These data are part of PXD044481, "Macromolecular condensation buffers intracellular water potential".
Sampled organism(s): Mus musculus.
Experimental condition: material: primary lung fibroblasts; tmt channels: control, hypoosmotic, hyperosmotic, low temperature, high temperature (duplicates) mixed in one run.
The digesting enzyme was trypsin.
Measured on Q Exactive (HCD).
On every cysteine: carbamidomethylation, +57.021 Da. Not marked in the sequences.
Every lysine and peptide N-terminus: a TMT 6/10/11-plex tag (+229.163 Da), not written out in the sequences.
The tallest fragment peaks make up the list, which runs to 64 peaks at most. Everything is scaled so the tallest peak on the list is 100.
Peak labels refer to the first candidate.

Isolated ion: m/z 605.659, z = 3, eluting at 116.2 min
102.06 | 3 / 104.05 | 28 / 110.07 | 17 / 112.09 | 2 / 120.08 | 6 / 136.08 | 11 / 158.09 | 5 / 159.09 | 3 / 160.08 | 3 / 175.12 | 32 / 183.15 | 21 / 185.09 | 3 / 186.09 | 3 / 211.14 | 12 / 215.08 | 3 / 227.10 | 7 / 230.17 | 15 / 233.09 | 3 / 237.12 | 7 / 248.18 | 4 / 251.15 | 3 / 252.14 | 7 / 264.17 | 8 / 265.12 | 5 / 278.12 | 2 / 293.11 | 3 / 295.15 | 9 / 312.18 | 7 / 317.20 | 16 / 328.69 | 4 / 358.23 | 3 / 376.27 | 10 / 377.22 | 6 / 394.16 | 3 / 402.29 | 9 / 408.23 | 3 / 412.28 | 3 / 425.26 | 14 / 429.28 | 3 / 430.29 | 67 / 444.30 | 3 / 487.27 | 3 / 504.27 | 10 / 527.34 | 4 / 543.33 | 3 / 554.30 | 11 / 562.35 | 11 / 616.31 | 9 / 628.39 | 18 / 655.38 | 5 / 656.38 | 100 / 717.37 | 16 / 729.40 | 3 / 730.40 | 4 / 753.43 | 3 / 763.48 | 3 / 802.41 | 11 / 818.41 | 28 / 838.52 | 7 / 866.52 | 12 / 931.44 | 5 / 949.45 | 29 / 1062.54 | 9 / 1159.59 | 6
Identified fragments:
175.12,y1
312.18,y2
425.26,y3
554.30,y4
717.37,y5
818.41,y6
949.45,y7
1062.54,y8
1159.59,y9
317.20,b1
430.29,b2
527.34,b3
656.38,b4
753.43,b5
866.52,b6
158.09,y1-NH3
295.15,y2-NH3
408.23,y3-NH3
931.44,y7-H2O
412.28,b2-H2O
402.29,a2
628.39,a4
838.52,a6
183.15,internal-LP-CO
211.14,internal-LP
215.08,internal-MT-H2O
227.10,internal-PE
233.09,internal-MT
237.12,internal-TY-CO
251.15,internal-LH
265.12,internal-TY
293.11,internal-YE
394.16,internal-TYE
102.06,imm. E
104.05,imm. M
110.07,imm. H
112.09,imm. R-NH3
136.08,imm. Y
230.17,intact tag
Top candidate: SLPEPLMTYELHR
How sure: 99%
Runners-up: none in contention
Modified residues: only the fixed ones; Molecular formula: C79[13C]4H132N19[15N]O23S; Share of listed intensity explained: 81%; Backbone bonds with an ion: 12 of 12; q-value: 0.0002; Observed mass: 1813.955 Da; Order not shown by the fragments: none